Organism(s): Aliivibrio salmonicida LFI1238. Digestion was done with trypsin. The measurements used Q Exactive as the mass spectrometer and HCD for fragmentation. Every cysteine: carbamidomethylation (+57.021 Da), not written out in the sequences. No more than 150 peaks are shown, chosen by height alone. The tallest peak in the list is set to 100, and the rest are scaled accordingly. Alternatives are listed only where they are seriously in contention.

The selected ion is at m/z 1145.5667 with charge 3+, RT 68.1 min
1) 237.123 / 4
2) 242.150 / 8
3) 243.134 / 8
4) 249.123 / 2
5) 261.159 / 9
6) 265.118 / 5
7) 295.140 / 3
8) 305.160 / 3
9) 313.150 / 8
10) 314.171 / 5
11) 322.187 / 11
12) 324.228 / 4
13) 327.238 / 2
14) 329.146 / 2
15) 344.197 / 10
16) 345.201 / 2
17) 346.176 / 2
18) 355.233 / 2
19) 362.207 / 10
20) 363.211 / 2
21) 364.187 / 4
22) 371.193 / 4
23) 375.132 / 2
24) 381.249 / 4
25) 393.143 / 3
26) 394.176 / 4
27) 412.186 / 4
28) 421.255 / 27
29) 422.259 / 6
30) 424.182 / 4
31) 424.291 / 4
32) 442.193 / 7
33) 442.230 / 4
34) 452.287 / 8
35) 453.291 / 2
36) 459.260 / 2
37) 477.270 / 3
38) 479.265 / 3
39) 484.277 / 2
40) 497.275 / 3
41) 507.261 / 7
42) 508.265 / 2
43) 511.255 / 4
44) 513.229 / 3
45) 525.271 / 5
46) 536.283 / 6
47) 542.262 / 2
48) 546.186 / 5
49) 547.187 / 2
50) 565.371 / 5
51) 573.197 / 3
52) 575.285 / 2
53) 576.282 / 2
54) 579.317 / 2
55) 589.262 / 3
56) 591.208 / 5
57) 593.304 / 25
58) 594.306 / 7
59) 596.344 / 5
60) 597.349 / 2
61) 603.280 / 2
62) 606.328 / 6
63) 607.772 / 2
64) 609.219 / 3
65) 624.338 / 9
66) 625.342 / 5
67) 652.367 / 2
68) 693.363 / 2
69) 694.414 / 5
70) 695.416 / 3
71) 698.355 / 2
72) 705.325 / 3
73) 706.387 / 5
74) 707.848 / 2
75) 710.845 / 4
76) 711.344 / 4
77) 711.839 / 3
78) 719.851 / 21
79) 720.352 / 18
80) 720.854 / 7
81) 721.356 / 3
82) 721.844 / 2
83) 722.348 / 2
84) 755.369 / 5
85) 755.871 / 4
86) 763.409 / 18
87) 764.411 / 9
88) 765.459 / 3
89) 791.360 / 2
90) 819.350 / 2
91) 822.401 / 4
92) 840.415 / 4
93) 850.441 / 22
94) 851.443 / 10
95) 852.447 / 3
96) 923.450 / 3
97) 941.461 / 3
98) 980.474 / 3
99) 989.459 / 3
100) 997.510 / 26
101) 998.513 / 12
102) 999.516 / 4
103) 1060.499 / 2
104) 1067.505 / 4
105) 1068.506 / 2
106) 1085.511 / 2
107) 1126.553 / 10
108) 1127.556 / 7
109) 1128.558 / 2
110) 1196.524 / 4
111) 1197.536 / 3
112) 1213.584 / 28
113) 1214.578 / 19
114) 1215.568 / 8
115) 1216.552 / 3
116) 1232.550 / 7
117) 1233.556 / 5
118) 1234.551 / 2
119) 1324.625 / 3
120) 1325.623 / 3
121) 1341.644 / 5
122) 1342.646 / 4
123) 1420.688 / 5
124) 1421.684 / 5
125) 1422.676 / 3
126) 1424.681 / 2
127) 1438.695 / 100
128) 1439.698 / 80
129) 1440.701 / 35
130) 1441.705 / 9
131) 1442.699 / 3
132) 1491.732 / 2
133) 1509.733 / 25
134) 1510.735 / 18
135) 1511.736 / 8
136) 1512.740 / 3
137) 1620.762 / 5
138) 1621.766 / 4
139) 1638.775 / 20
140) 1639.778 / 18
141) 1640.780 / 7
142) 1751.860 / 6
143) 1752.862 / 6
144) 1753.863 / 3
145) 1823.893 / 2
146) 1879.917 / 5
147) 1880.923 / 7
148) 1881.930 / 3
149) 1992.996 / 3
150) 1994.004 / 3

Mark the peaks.
237.123 → int. TY-CO
242.150 → int. LGA
243.134 → int. IE
249.123 → int. FT
261.159 → b2
265.118 → int. TY
295.140 → int. PQS-H2O
305.160 → y2-NH3
313.150 → int. PQS
314.171 → int. AIE
322.187 → y2
324.228 → int. PIL
344.197 → b3-H2O
345.201 → b3-H2O isotope
346.176 → int. TYV-H2O
355.233 → int. ILGA
362.207 → b3
363.211 → b3 isotope
364.187 → int. TYV
371.193 → int. GAIE
381.249 → int. PILG
393.143 → int. TGSM[+15.9949]
394.176 → int. FTY-H2O
412.186 → int. FTY
421.255 → y3
422.259 → y3 isotope
442.193 → int. PQSE
452.287 → int. PILGA
453.291 → int. PILGA isotope
497.275 → a4
507.261 → b4-H2O
508.265 → b4-H2O isotope
511.255 → int. FTYV
525.271 → b4
536.283 → y4
565.371 → int. PILGAI
576.282 → y5-NH3
589.262 → int. PQSEF
593.304 → y5
594.306 → y5 isotope
596.344 → a5
597.349 → a5 isotope
606.328 → b5-H2O
624.338 → b5
625.342 → b5 isotope
693.363 → b6-H2O
706.387 → y6
710.845 → y13-H2O 2+
711.344 → y13-NH3 2+
711.839 → y13-NH3 2+ isotope
719.851 → y13 2+
720.352 → y13 2+ isotope
720.854 → y13 2+ 2nd isotope
721.356 → y13 2+ 3rd isotope
755.369 → y14 2+
755.871 → y14 2+ isotope
763.409 → y7
764.411 → y7 isotope
822.401 → b7-H2O
840.415 → b7
850.441 → y8
851.443 → y8 isotope
852.447 → y8 2nd isotope
923.450 → b8-H2O
941.461 → b8
980.474 → b9-H2O
997.510 → y9
998.513 → y9 isotope
999.516 → y9 2nd isotope
1067.505 → b10-H2O
1068.506 → b10-H2O isotope
1085.511 → b10
1126.553 → y10
1127.556 → y10 isotope
1128.558 → y10 2nd isotope
1213.584 → y11
1214.578 → y11 isotope
1232.550 → b11
1233.556 → b11 isotope
1234.551 → b11 2nd isotope
1324.625 → y12-NH3
1325.623 → y12-NH3 isotope
1341.644 → y12
1342.646 → y12 isotope
1420.688 → y13-H2O
1421.684 → y13-H2O isotope
1422.676 → y13-H2O 2nd isotope
1424.681 → b13-H2O
1438.695 → y13
1439.698 → y13 isotope
1440.701 → y13 2nd isotope
1441.705 → y13 3rd isotope
1491.732 → y14-H2O
1509.733 → y14
1510.735 → y14 isotope
1511.736 → y14 2nd isotope
1512.740 → y14 3rd isotope
1620.762 → y15-H2O
1621.766 → y15-H2O isotope
1638.775 → y15
1639.778 → y15 isotope
1640.780 → y15 2nd isotope
1751.860 → y16
1752.862 → y16 isotope
1753.863 → y16 2nd isotope
1879.917 → y18
1880.923 → y18 isotope
1881.930 → y18 2nd isotope
1992.996 → y19
1994.004 → y19 isotope

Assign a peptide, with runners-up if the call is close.
LFTYVSETGSM[+15.9949]PILGAIEAPQSEFSGLGDVFR
Estimated probability: 0.99
Competing matches: nothing close